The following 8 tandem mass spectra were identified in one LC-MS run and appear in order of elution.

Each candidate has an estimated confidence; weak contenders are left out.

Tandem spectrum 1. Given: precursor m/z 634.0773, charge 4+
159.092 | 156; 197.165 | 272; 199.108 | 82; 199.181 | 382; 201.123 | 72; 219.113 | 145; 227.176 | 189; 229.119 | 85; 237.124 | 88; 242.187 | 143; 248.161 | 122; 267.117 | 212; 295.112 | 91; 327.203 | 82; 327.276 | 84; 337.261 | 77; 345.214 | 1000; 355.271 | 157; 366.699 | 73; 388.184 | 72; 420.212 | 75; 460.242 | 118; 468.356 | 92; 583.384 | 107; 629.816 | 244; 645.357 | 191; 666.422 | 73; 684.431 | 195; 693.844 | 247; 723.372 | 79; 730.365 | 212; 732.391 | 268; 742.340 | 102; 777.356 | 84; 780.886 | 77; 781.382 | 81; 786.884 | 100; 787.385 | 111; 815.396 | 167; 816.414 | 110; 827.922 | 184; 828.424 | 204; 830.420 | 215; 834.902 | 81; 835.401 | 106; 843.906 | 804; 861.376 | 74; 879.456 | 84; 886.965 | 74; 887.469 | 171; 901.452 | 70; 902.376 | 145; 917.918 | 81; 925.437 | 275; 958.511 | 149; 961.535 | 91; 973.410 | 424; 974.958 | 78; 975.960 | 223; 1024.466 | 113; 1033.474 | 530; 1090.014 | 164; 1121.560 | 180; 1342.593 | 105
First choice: KIIIDTYGGWGAHGGGAFSGKDPTK 99%
Peak identities: y2 +TK (248.161), y3 +P (345.214), y4 +D (460.242), y6 +GK (645.357), y7 +S (732.391), y7++ (366.699), y8 +F (879.456), y12 (1121.560), y13++ +H (629.816), y13+++ (420.212), y15++ +GA (693.844), y16++ +W (786.884), y17++ +G (815.396), y18++ +G (843.906), y19++ +Y (925.437), y20++ +T (975.960), y21++ +D (1033.474), y22++ +I (1090.014), b2 +KI (242.187), b3 +I (355.271), b4 +I (468.356), b5 +D (583.384), b6 +T (684.431), b9 +YGG (961.535), b17++ (827.922), b18++ +F (901.452), b22+++ (730.365), y3-H2O (327.203), y18-H2O++ (834.902), y21-H2O++ (1024.466), b3-H2O (337.261), b6-H2O (666.422), a3 (327.276), internal PT (199.108), internal II-CO (199.181), internal ID-CO (201.123), internal AF (219.113), internal II (227.176), internal ID (229.119), internal SGKD (388.184), imm W (159.092), y16++ isotope (787.385), b17++ isotope (828.424), y18-H2O++ isotope (835.401)

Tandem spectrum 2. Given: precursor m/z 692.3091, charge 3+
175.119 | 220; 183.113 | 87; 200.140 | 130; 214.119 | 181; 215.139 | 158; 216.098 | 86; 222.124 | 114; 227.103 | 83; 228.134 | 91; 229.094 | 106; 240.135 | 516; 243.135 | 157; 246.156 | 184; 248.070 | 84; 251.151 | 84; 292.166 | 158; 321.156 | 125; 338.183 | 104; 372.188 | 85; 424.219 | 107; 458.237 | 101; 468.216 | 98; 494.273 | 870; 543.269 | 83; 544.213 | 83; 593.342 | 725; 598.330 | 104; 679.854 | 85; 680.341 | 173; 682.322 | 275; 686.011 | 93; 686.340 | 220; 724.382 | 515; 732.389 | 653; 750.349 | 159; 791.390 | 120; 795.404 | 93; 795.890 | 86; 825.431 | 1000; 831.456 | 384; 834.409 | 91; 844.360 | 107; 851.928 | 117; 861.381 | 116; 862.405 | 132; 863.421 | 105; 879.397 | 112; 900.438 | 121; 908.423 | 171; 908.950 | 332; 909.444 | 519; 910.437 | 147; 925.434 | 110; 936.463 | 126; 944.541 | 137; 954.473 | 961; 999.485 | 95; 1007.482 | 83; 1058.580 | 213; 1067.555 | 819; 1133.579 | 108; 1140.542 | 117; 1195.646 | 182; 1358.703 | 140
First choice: SC[Carbamidomethyl]C[Carbamidomethyl]TSVNEVIC[Carbamidomethyl]HGIPDAR 90%
Peak identities: y1 +R (175.119), y2 +A (246.156), y4 +PD (458.237), y8 (925.434), y15++ (834.409), b2 +SC[Carbamidomethyl] (248.070), y12-NH3++ (682.322)
Looks chimeric with: EKNNTEYKLETMVGVYR (3+, m/z 692.02): y2 (338.183), b3 (372.188), y4 (494.273), y5 (593.342), y6 (724.382), y7 (825.431), y8 (954.473), b8 (1007.482), y9 (1067.555), y10 (1195.646)

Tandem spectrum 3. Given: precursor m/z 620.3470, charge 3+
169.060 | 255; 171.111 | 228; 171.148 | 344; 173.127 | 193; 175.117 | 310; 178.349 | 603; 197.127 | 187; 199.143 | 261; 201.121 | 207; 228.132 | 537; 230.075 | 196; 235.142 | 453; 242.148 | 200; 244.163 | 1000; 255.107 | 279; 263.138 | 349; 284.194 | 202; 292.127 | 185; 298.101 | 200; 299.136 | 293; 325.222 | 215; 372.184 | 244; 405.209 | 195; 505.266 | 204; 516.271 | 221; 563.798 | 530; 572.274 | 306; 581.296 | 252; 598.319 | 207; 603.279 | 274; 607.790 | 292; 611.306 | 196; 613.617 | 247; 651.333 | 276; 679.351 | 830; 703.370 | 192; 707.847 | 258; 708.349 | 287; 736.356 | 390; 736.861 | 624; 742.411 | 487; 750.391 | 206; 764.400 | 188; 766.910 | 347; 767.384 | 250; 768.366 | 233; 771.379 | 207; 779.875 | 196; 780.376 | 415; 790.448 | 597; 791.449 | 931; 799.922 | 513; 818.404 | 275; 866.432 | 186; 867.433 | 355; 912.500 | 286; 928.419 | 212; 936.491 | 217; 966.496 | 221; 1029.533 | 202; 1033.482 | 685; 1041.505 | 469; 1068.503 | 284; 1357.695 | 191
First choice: INVNGGAIAIGHPLGATGAR 90%
Protein: 3-ketoacyl-CoA thiolase 1, peroxisomal (KAT1, Q8LF48)
Taxon: Arabidopsis thaliana
Peak identities: y1 +R (175.117), y8 (742.411), y10 +GH (936.491), y17++ (766.910), b2 +IN (228.132)

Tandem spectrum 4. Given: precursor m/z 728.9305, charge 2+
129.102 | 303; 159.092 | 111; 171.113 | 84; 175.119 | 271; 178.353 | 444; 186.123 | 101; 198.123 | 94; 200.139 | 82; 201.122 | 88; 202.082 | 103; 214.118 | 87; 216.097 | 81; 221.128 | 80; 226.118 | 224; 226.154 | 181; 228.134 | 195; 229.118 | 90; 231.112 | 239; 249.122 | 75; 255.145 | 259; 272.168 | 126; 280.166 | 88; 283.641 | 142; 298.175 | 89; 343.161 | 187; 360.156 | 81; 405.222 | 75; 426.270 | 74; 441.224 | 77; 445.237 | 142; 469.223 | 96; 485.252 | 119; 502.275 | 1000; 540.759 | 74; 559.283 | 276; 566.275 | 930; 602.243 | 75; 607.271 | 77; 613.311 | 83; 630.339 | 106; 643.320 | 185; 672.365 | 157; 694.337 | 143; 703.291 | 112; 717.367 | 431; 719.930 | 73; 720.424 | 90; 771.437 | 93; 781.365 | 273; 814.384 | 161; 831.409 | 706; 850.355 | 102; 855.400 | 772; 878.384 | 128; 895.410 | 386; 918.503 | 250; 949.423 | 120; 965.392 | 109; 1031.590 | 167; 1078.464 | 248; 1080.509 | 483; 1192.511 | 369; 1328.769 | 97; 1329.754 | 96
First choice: KPTVIFVLGGPGSGK 90%
Peak identities: y5 (445.237), y7 +GG (559.283), y8 +L (672.365), y9 +V (771.437), y10 +F (918.503), y11 +I (1031.590), y14 +PTV (1328.769), b2 +KP (226.154), b4 +TV (426.270), y1-H2O (129.102), y2-H2O (186.123), parent-H2O++ (719.930), parent-NH3++ (720.424)

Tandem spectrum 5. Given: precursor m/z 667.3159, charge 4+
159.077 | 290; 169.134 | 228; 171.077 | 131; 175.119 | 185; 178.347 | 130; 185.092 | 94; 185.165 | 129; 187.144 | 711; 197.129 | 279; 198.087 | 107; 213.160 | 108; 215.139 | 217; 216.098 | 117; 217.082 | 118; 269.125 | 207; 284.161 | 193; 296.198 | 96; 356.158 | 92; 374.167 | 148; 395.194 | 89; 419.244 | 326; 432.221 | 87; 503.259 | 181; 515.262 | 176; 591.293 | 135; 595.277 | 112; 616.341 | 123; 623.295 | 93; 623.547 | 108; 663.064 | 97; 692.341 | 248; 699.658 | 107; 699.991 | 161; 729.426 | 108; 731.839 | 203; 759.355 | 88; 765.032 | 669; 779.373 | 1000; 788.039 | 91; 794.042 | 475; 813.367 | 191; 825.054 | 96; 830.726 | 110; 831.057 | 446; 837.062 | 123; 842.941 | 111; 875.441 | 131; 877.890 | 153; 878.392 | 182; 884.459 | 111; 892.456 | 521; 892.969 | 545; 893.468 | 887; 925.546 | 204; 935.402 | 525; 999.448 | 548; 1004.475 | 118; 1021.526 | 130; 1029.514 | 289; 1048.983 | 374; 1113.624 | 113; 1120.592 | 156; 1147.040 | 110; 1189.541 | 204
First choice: GTQSPVVKDEYC[Carbamidomethyl]LC[Carbamidomethyl]HLSTGDMLR 99%
Peak identities: y1 +R (175.119), y3 +ML (419.244), y5 +GD (591.293), y6 +T (692.341), y7 +S (779.373), y8 +L (892.456), y9 +H (1029.514), y9++ (515.262), y10 +C[Carbamidomethyl] (1189.541), y10++ (595.277), y12++ +C[Carbamidomethyl]L (731.839), y13++ +Y (813.367), y14++ +E (877.890), y15++ +D (935.402), y16++ +K (999.448), y17++ +V (1048.983), y17+++ (699.658), y19++ +PV (1147.040), y19+++ (765.032), y20+++ +S (794.042), b2 +GT (159.077), b4 +QS (374.167), b3-H2O (269.125), b4-H2O (356.158), parent-NH3++++ (663.064), internal PV-CO (169.134), internal SP (185.092), internal PV (197.129), internal QS-H2O (198.087), internal QS (216.098), internal SPV (284.161), internal PVV (296.198), y17+++ isotope (699.991), y14++ isotope (878.392)
Looks chimeric with: TITGFQTHSTPVLLAAGER (3+, m/z 667.03): b2 (215.139), y4 (432.221), y5 (503.259), y6 (616.341), y7 (729.426), y9 (925.546), y11 (1113.624)

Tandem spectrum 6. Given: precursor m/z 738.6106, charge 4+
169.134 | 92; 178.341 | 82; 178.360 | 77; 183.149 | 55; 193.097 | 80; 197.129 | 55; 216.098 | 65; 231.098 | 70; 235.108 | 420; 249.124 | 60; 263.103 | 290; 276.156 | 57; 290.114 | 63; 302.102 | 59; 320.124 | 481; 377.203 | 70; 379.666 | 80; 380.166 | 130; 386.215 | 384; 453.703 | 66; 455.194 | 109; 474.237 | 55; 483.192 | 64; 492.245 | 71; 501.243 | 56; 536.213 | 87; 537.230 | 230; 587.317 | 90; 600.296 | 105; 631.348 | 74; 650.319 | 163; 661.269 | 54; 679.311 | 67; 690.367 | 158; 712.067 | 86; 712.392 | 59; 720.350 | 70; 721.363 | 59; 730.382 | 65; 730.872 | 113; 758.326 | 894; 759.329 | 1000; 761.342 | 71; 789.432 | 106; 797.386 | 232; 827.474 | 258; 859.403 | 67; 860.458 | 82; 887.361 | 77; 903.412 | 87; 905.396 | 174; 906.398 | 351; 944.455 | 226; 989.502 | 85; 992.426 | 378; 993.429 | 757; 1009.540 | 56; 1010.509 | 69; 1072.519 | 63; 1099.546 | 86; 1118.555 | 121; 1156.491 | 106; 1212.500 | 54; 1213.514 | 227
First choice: KHTGPGILSMANAGANTNGSQFFIC[Carbamidomethyl]TEK 90%
Protein: Peptidyl-prolyl cis-trans isomerase CYP19-1 (CYP19-1, Q38900)
Taxon: Arabidopsis thaliana
Peak identities: y2 +EK (276.156), y3 +T (377.203), y4 +C[Carbamidomethyl] (537.230), y5 +I (650.319), y6 +F (797.386), y7 +F (944.455), y8 +Q (1072.519)
Looks chimeric with: DFGYSFPC[Carbamidomethyl]DGPGR (2+, m/z 737.81): b2 (263.103), b3 (320.124), y4 (386.215), y5 (501.243), y6 (661.269), y7 (758.326), y8 (905.396), y9 (992.426)

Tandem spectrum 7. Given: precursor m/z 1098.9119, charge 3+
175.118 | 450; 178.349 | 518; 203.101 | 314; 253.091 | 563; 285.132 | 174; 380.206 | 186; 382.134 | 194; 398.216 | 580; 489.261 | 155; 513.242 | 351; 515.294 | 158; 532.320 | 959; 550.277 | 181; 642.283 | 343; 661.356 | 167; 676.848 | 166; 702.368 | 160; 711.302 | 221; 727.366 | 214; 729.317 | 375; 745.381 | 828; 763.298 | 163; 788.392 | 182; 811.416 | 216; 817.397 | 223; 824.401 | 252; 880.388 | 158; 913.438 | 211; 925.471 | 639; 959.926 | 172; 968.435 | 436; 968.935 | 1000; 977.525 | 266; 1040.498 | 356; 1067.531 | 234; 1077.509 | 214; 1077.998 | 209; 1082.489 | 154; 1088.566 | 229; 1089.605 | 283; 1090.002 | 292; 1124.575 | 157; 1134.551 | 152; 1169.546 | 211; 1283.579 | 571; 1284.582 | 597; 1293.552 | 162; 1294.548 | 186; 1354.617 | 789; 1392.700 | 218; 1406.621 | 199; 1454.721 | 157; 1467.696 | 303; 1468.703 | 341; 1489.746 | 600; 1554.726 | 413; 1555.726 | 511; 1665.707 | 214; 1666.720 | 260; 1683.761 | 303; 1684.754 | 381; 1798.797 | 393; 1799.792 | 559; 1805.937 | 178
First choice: KLAGDQNLHFVETPALAPPEVHIDIADQQK 90%
Peak identities: y6 (702.368), y7 +D (817.397), y9 +HI (1067.531), y12 +PEV (1392.700), y13 +P (1489.746), y13++ (745.381), b7 (727.366), b9 +LH (977.525), b9++ (489.261), b10 +F (1124.575), b12++ +VE (676.848), b15++ +TPA (811.416), b17 +LA (1805.937), y8-NH3 (913.438), y26-NH3++ (1454.721)

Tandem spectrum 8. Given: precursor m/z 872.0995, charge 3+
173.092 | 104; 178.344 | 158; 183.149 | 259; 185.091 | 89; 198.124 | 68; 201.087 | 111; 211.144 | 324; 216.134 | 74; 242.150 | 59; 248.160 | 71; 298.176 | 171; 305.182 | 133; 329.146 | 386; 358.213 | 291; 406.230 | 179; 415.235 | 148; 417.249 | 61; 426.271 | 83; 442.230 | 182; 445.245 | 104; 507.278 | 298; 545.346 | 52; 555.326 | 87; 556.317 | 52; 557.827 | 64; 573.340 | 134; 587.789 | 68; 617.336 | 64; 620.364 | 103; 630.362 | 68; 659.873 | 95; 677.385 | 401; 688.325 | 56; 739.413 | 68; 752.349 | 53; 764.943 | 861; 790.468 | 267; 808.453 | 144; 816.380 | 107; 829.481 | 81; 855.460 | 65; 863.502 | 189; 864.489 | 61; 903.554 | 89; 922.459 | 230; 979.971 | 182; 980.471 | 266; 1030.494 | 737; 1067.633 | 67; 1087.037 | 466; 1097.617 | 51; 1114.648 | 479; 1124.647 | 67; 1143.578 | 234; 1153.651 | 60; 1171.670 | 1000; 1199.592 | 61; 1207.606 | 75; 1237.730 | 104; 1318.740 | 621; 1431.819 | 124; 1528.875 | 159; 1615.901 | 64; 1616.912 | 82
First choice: AEQLITDVLQEAEAGNTAGSGGGGGRR 90%
Peak identities: y14++ (587.789), y17++ +EAE (752.349), y18++ +Q (816.380), y20++ +VL (922.459), y21++ +D (979.971), y22++ +T (1030.494), y23++ +I (1087.037), y24++ +L (1143.578), y25++ +Q (1207.606), b2 +AE (201.087), b3 +Q (329.146), b4 +L (442.230), a2 (173.092), y21++ isotope (980.471)
Looks chimeric with: KSPLFGPNLLGITTGTK (2+, m/z 872.51): b2 (216.134), y2 (248.160), y3 (305.182), y4 (406.230), b4 (426.271), y5 (507.278), b5 (573.340), y6 (620.364), b6 (630.362), y7 (677.385), y8 (790.468), y9 (903.554), b10 (1067.633), y11 (1114.648), b11 (1124.647), y12 (1171.670), b12 (1237.730), y13 (1318.740), y14 (1431.819), y15 (1528.875), y16 (1615.901)

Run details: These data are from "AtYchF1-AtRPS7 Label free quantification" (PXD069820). This sample is of Arabidopsis thaliana origin. Label-free proteomics of Arabidopsis seedlings overexpressing AtYchF1 or AtRPS7 in their respective knockdown mutant backgrounds. Lines expressing interaction-deficient mutant forms are included to assess the functional significance of the YchF1–RPS7 interaction, with Columbia wild type as a control. Sample conditions: material: whole seedlings; time: 11 days old. Proteolysis: trypsin. Recorded with HCD fragmentation (instrument: Orbitrap Fusion Lumos).